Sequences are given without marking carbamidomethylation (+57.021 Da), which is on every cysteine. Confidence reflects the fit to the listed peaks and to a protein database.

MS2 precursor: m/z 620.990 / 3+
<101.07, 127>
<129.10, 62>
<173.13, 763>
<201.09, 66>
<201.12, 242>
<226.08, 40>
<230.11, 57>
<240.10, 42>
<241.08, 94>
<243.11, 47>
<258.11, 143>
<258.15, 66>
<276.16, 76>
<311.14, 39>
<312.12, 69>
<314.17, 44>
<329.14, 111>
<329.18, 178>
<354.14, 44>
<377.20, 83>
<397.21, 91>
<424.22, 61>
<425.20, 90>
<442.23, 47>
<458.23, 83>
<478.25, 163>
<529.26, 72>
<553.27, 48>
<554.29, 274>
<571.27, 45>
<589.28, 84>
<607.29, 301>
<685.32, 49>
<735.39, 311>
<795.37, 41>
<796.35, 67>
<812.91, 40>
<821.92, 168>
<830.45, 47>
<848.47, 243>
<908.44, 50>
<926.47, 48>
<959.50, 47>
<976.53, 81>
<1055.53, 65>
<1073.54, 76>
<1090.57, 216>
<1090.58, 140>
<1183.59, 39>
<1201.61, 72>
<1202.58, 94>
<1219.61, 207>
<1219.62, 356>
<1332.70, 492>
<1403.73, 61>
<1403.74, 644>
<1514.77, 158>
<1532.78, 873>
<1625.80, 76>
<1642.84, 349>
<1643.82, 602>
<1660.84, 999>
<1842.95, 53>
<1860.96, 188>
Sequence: SLQEALENQLKETTEK
Confidence: 0.99
Runners-up: nothing close
Elemental formula: C78H133N21O31 | Monoisotopic mass: 1859.9476 Da | Share of listed intensity explained: 85% | Order not shown by the fragments: S1-L2, E15-K16
Peak identities: 101.07 (imm(Q)), 129.10 (y1-H2O), 173.13 (a2), 201.09 (int. EA), 201.12 (b2), 230.11 (int. QE-CO), 240.10 (int. QE-H2O), 243.11 (int. NQ), 258.11 (int. QE), 258.15 (y2-H2O), 276.16 (y2), 311.14 (int. QEA-H2O), 314.17 (int. EAL), 329.14 (int. QEA), 329.18 (b3), 377.20 (y3), 442.23 (int. LQEA), 458.23 (b4), 478.25 (y4), 529.26 (b5), 554.29 (y14^3), 589.28 (y5-H2O), 607.29 (y5), 735.39 (y6), 821.92 (y14-H2O^2), 848.47 (y7), 959.50 (y8-NH3), 976.53 (y8), 1073.54 (y9-NH3), 1090.58 (y9), 1201.61 (y10-H2O), 1202.58 (y10-NH3), 1219.62 (y10), 1332.70 (y11), 1403.74 (y12), 1514.77 (y13-H2O), 1532.78 (y13), 1642.84 (y14-H2O), 1643.82 (y14-NH3), 1660.84 (y14), 1860.96 (prec)

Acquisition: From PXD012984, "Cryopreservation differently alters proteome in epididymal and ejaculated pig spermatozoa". The sample comes from Sus scrofa domesticus. Experimental condition: material: spermatozoa. Proteins were digested with trypsin. Instrument used: TripleTOF 5600.